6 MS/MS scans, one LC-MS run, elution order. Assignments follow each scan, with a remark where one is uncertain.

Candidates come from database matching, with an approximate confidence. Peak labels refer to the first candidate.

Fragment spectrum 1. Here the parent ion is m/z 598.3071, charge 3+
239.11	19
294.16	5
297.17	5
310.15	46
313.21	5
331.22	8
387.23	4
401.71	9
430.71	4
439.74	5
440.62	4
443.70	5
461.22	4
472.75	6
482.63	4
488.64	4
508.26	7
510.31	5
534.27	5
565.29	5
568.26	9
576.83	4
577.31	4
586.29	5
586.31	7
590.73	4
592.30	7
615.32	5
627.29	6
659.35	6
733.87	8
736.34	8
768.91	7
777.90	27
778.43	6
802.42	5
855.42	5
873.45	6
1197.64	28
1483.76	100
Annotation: y2 331.22; y7 802.42; y7^2 401.71; y8 873.45; y9^2 472.75; y11^2 586.31; y15 1483.76; y16^2 777.90; b2 239.11; b3 310.15; b8 736.34; y11-H2O^2 577.31; y15-NH3^2 733.87; y16-H2O^2 768.91; p-H2O^3 592.30
Peptide: THAPASGNLAAPSSAERR
Probability correct: 90%
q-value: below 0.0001; Species: Caulobacter vibrioides

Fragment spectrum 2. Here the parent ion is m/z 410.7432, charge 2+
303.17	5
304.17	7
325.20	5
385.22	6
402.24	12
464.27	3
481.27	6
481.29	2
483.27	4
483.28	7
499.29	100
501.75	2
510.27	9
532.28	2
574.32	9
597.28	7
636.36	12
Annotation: none made
Peptide: no confident match

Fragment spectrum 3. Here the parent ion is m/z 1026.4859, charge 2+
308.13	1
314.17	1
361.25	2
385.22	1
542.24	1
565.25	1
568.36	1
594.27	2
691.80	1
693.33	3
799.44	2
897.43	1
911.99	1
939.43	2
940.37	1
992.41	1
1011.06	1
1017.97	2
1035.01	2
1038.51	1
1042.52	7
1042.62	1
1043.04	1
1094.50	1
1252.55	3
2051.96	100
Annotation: y3 361.25; y6 799.44; b3 308.13; b6 594.27; b7 693.33; y7-NH3 897.43; p-NH3^2 1017.97; p 2051.96
Peptide: (+42.01)-GAHSQAVSAADTDQFYLTK
Probability correct: 90%
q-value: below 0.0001; Species: Caulobacter vibrioides

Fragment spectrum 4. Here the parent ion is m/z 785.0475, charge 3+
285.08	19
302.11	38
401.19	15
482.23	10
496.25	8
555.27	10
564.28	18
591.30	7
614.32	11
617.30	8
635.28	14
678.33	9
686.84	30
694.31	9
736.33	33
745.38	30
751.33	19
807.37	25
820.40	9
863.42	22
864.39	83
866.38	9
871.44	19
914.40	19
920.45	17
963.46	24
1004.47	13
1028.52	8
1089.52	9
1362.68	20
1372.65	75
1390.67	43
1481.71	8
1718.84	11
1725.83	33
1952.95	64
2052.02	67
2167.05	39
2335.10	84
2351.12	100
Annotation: y6 635.28; y7 736.33; y8 807.37; y9 864.39; y10 963.46; y10^2 482.23; y17 1725.83; y17^2 863.42; y19 1952.95; y20 2052.02; y21 2167.05; b2 302.11; b3 401.19; b7 871.44; b11^2 614.32; b12 1390.67; b13^2 745.38; b16 1718.84; b18^2 1004.47; b10-NH3^2 555.27; b12-H2O 1372.65; b12-H2O^2 686.84; a12 1362.68
Peptide: WDVNLSRPSATYVGATC(+57.02)EAAGK
Probability correct: 99%
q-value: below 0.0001; Species: Caulobacter vibrioides

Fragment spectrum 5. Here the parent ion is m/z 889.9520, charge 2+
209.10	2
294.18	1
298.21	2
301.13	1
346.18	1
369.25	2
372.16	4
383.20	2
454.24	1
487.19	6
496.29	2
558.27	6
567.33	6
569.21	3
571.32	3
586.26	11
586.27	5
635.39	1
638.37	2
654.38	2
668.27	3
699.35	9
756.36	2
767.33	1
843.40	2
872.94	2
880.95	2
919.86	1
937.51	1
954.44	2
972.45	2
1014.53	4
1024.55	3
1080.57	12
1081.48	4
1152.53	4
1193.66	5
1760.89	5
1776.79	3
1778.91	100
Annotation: y5 635.39; y10 1080.57; y11 1193.66; b2 209.10; b3 372.16; b4 487.19; b5 586.26; b6 699.35; b7 756.36; b8 843.40; b9 972.45; b9-H2O 954.44; a5 558.27; p-H2O^2 880.95; p 1778.91
Peptide: AHYDVLGSEATSLLFR
Probability correct: 99%
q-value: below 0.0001; Species: Caulobacter vibrioides

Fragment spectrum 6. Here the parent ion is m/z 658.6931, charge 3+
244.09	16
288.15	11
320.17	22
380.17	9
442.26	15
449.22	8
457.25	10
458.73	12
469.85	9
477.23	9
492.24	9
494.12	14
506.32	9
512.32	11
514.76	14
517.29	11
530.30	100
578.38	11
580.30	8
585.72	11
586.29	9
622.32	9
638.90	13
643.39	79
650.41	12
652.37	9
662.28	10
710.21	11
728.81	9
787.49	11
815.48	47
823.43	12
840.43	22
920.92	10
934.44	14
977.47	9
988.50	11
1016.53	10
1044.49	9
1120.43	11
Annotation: y6 530.30; y7 643.39; y9 815.48; b6 662.28; y11-H2O^2 512.32
Peptide: MLSSDQIGTLITALGAGIGR
Probability correct: 60%
Runners-up: none of these [40%]

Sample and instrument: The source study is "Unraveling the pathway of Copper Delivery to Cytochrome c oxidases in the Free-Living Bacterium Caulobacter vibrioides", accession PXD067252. Taxon: Caulobacter vibrioides NA1000. Experimental condition: strain: NA1000; material: whole cells. Proteolysis: trypsin. Mass spectrometer: timsTOF Pro.